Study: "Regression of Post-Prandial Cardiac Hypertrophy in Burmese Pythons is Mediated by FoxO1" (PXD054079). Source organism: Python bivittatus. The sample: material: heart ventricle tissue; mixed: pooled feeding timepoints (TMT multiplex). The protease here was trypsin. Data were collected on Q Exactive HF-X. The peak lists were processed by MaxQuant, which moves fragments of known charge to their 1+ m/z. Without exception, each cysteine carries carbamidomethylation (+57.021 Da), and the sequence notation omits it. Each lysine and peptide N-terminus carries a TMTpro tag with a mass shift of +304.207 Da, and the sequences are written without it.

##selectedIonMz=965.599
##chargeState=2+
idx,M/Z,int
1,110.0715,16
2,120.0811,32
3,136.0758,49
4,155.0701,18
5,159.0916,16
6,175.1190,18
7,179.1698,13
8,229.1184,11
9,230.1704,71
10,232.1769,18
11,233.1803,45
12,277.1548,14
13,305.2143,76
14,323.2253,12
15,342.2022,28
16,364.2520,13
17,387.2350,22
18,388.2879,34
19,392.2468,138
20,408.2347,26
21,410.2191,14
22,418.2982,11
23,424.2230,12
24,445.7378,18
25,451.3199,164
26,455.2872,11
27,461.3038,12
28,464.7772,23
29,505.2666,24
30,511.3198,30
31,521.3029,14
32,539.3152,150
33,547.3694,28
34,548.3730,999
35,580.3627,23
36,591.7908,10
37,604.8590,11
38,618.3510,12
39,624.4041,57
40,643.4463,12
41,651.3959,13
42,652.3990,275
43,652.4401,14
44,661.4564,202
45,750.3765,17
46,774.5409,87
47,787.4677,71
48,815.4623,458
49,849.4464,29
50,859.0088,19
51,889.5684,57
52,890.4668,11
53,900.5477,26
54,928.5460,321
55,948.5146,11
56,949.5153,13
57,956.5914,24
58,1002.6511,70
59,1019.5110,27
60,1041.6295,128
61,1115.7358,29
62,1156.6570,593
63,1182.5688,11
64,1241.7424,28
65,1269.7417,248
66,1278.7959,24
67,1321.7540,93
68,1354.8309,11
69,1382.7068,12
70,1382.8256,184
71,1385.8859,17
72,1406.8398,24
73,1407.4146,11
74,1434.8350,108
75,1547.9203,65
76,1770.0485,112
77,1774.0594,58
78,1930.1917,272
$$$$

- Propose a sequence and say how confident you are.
  SFLYILDILPK
Chance of being right: 99%

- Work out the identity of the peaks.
  - Imm-F, 120.0811
- Imm-Y, 136.0758
- internal LD, 229.1184
- internal LY, 277.1548
- tag ion, 305.2143
- internal ILD, 342.2022
- a1+, 364.2520
- b1+, 392.2468
- internal FLY, 424.2230
- y1+, 451.3199
- internal ILDI, 455.2872
- internal YILD, 505.2666
- a2+, 511.3198
- b2-H2O+, 521.3029
- b2+, 539.3152
- y2+, 548.3730
- a3+, 624.4041
- y3-H2O+, 643.4463
- b3+, 652.3990
- y3+, 661.4564
- y4+, 774.5409
- a4+, 787.4677
- b4+, 815.4623
- y5+, 889.5684
- a5+, 900.5477
- b5+, 928.5460
- prec-H2O++, 956.5914
- y6+, 1002.6511
- b6+, 1041.6295
- y7+, 1115.7358
- b7+, 1156.6570
- a8+, 1241.7424
- b8+, 1269.7417
- y8+, 1278.7959
- a9+, 1354.8309
- b9+, 1382.8256
- prec+, 1930.1917

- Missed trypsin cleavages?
  No missed cleavages.

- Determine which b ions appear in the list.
  b1, b2, b3, b4, b5, b6, b7, b8 and b9.